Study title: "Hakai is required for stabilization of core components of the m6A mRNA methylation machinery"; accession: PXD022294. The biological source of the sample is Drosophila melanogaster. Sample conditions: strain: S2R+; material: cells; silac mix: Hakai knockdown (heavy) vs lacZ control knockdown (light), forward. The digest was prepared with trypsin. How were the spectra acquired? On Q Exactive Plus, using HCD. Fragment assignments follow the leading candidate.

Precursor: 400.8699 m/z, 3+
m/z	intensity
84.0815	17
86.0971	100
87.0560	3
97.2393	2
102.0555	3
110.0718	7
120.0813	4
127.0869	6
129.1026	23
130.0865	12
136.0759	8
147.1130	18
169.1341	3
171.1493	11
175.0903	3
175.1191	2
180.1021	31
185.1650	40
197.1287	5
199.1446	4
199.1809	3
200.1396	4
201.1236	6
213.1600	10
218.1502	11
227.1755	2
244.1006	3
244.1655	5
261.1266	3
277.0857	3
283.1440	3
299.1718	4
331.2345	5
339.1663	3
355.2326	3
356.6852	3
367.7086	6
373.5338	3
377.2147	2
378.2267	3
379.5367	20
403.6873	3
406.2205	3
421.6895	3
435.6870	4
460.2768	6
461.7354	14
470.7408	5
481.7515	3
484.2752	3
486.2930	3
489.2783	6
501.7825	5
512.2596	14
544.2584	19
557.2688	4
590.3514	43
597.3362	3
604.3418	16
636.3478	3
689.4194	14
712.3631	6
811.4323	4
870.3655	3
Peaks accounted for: y1 +K at 147.1130; y2 +A at 218.1502; y3 +I at 331.2345; y4 +E at 460.2768; y5 +H at 597.3362; y5^2 at 299.1718; y6 +D at 712.3631; y6^2 at 356.6852; y7 +V at 811.4323; y7^2 at 406.2205; y8^2 +E at 470.7408; y9^2 +M(+15.99) at 544.2584; b2 +LM(+15.99) at 261.1266; b7 at 870.3655; b7^2 at 435.6870; y1-H2O at 129.1026; y1-NH3 at 130.0865; y2-H2O at 200.1396; y2-NH3 at 201.1236; y8-H2O^2 at 461.7354; y9-CH4SO^2 at 512.2596; b2-CH4SO at 197.1287; p-CH4SO^3 at 379.5367; immonium K-NH3 at 84.0815; immonium L/I at 86.0971; immonium E at 102.0555; immonium H at 110.0718
Peptide matches:
1. LM(+15.99)EVDHEIAK, 99%
Modified residues: oxidation on M2
Chemical formula: C51H85N13O18S
Error: +1.9 ppm
Intensity explained: 54%
Observed mass: 1199.588 Da